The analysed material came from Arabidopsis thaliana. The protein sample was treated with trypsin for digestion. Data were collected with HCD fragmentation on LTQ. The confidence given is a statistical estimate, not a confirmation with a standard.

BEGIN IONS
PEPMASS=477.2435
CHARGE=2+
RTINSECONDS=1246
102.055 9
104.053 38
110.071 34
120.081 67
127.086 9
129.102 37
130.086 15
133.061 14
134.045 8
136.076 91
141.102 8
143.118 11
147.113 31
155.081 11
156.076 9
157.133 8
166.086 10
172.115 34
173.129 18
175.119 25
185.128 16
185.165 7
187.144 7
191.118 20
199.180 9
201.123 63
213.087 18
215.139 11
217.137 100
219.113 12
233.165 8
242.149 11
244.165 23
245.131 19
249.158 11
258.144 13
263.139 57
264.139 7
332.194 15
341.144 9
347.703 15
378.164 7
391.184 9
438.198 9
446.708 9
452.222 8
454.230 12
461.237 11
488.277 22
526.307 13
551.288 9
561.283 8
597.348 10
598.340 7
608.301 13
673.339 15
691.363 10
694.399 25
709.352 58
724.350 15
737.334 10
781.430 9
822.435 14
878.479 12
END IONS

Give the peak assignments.
ion	m/z
E immonium	102.06
M immonium	104.05
F immonium	120.08
y1-H2O+	129.10
y1-NH3+	130.09
y1+	147.11
a2+	217.14
b2+	245.13
y2-NH3+	258.14
y3+	332.19
internal-TFE	378.16
y4+	461.24
y5+	608.30
y6+	709.35
y7+	822.44

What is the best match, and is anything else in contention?
1. MLTFEGQK (confidence 99%)

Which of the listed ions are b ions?
b2.

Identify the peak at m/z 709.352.
The peak at m/z 709.352 comes from y6+, that is, the last 6 residues (TFEGQK), charge 1+.